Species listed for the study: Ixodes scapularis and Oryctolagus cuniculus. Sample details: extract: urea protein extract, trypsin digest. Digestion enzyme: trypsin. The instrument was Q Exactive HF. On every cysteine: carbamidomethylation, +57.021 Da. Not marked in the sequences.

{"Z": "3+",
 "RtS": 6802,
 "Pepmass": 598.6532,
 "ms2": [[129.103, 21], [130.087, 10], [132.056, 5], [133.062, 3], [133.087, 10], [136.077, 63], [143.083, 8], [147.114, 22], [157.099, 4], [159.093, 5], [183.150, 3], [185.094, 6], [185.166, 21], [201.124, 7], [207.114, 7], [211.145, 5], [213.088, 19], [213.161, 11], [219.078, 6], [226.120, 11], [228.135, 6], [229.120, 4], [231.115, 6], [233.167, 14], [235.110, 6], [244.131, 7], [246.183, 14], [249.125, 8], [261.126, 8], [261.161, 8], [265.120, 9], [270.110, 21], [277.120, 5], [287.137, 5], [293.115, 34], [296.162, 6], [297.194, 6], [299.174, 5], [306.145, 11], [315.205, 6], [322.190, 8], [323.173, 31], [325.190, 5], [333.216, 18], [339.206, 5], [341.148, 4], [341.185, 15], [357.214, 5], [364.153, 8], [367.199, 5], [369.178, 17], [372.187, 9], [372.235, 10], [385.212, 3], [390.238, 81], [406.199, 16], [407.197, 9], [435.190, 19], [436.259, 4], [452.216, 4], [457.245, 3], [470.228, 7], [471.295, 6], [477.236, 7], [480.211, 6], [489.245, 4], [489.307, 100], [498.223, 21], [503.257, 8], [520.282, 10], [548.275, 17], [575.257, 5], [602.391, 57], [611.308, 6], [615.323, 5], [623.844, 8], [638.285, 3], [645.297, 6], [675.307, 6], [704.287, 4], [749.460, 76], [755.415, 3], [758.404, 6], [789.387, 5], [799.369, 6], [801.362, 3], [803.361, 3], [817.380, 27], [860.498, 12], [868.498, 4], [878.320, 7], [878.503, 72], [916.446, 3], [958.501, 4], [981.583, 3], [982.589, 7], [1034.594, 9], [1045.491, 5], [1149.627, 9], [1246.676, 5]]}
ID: AAYELPDGVEFLVGSVK [secure, 99%]
Calculated mass: 1792.9247 Da
Precursor mass error: +7.3 ppm
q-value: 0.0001
Species: Ixodes scapularis
Precursor neutral mass: 1792.938 Da
Residues the ladder does not order: none
Marked peaks: 129.103 is y1-H2O | 130.087 is y1-NH3 | 136.077 is Imm-Y | 143.083 is b2 | 147.114 is y1 | 157.099 is int. GV | 183.150 is int. LP-CO | 185.094 is int. PD-CO | 185.166 is int. LV-CO | 201.124 is int. VE-CO | 207.114 is int. AY-CO | 211.145 is int. LP | 213.088 is int. PD | 213.161 is int. LV | 226.120 is int. VGS-H2O | 229.120 is int. VE | 233.167 is int. FL-CO | 235.110 is int. AY | 244.131 is int. VGS | 246.183 is y2 | 249.125 is int. EF-CO | 261.161 is int. FL | 265.120 is int. YE-CO | 270.110 is int. PDG | 277.120 is int. EF | 293.115 is int. YE | 306.145 is b3 | 315.205 is y3-H2O | 333.216 is y3 | 357.214 is int. LVGS | 364.153 is int. AYE | 369.178 is int. PDGV | 390.238 is y4 | 406.199 is int. YEL | 407.197 is a4 | 435.190 is b4 | 471.295 is y5-H2O | 477.236 is int. AYEL | 489.307 is y5 | 498.223 is int. PDGVE | 503.257 is int. YELP | 520.282 is a5 | 548.275 is b5 | 602.391 is y6 | 615.323 is y12-NH3(2+) | 623.844 is y12(2+) | 645.297 is int. PDGVEF | 749.460 is y7 | 789.387 is a8 | 799.369 is b8-H2O | 817.380 is b8 | 860.498 is y8-H2O | 878.503 is y8 | 916.446 is b9 | 1034.594 is y10 | 1045.491 is b10 | 1149.627 is y11 | 1246.676 is y12